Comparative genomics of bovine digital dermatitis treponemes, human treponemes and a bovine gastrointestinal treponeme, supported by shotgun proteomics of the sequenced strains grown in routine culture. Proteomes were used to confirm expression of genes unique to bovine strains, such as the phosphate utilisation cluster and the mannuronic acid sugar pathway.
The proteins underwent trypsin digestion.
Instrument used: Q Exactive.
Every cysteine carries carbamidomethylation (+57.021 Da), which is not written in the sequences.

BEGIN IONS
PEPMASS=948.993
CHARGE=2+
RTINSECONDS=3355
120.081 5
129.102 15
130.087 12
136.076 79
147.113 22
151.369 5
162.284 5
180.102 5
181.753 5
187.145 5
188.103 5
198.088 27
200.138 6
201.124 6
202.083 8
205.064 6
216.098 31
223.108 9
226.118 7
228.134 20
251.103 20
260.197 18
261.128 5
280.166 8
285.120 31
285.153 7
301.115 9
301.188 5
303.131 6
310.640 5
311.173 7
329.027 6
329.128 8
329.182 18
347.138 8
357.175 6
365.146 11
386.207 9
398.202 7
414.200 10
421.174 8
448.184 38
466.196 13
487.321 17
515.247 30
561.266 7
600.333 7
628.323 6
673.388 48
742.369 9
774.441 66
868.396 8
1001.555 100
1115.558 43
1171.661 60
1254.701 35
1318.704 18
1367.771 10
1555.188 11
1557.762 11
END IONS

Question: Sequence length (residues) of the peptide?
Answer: Its length is 17 residues.

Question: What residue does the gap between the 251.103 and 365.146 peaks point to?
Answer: gap=114.043; residue=asparagine (N); residue mass=114.043

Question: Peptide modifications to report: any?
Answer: Yes, it has oxidation on M6.

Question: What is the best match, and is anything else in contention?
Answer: YSNTLM[Oxidation]GINITGENLLK
Estimated probability: 99%

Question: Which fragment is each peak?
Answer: y1-H2O (129.102); y1-NH3 (130.087); imm(Y) (136.076); y1 (147.113); internal-NT-CO (188.103); internal-NT-H2O (198.088); internal-IN-CO (200.138); internal-SN (202.083); internal-M[Oxidation]G (205.064); internal-NT (216.098); a2 (223.108); internal-IN (228.134); b2 (251.103); y2 (260.197); internal-LM[Oxidation] (261.128); internal-SNT-H2O (285.120); internal-GEN (301.115); internal-SNT (303.131); internal-NTL-H2O (311.173); internal-NTL (329.182); b3-H2O (347.138); internal-ENL (357.175); b3 (365.146); internal-GENL (414.200); b4-H2O (448.184); b4 (466.196); y4 (487.321); b5-H2O (561.266); y6 (673.388); y7 (774.441); y9 (1001.555); y11 (1171.661); y12-CH4SO (1254.701); y12 (1318.704)

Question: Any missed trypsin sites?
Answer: Missed sites: 0.

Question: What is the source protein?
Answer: Phosphatase/nucleotidase (TPE_0660, S6A320, Treponema pedis), residues 446 to 462.